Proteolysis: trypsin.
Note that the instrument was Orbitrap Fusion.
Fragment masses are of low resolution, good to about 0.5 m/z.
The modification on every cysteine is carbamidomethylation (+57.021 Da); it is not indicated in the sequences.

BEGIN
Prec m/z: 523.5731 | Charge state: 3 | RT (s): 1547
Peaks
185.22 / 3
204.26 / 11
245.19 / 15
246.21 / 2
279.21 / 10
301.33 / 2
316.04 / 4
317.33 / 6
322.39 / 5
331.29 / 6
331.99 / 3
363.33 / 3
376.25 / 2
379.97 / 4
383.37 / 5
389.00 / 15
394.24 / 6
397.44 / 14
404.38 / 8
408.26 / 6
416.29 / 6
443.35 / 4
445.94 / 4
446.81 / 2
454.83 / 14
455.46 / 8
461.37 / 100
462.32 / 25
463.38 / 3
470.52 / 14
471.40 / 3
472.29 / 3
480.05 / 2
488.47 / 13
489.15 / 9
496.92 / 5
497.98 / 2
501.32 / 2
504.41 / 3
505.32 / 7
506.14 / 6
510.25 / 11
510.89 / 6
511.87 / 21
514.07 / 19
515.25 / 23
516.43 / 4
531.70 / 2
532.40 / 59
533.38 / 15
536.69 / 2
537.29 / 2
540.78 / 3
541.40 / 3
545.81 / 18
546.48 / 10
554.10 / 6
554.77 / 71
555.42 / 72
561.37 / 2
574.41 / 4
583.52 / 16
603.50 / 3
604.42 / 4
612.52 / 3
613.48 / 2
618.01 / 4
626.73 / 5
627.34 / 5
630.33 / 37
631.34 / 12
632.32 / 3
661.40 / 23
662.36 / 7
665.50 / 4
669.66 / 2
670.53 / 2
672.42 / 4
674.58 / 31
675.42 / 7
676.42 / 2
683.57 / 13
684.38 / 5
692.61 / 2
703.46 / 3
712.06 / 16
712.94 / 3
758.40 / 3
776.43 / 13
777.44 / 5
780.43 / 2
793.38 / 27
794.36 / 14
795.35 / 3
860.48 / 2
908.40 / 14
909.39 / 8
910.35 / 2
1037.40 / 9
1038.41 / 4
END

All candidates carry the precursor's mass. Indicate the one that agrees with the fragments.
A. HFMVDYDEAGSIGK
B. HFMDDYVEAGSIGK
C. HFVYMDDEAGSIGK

A fits best.

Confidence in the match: 99%
Fragment assignments: 204.26 -> y2, 317.33 -> y3, 331.29 -> y7^2, 389.00 -> y8^2, 397.44 -> b6^2, 404.38 -> y4, 416.29 -> b3, 443.35 -> y5-H2O, 454.83 -> b7^2, 461.37 -> y5, 462.32 -> y5 13C, 470.52 -> y9^2, 510.25 -> b8-H2O^2, 515.25 -> b4, 516.43 -> b4 13C, 532.40 -> y6, 533.38 -> y6 13C, 545.81 -> b9-H2O^2, 554.77 -> b9^2, 583.52 -> b10^2, 630.33 -> b5, 631.34 -> b5 13C, 661.40 -> y7, 662.36 -> y7 13C, 674.58 -> b12-H2O^2, 683.57 -> b12^2, 712.06 -> b13^2, 776.43 -> y8, 777.44 -> y8 13C, 793.38 -> b6, 794.36 -> b6 13C, 908.40 -> b7, 909.39 -> b7 13C, 1037.40 -> b8, 1038.41 -> b8 13C